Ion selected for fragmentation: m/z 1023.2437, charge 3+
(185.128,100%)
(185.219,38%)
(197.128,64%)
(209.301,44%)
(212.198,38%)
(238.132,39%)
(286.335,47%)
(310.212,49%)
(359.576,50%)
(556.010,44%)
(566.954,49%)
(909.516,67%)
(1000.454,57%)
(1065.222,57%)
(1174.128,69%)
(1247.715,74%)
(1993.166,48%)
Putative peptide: AIVPVLQPFGIQEKNWPAAVGLFAGVFAK (possible)
Observed mass: 3066.709 Da
Peak annotations: 909.516 y9, 1247.715 y13, 1174.128 y22++, 185.128 b2, 310.212 int(IVP)

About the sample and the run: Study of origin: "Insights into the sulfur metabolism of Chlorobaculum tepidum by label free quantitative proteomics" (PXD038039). Taxonomy: Chlorobaculum tepidum TLS. Experimental condition: material: whole cell lysate; time: 40 hours post incubation. The sample was digested using trypsin. Ion dissociation was performed by HCD.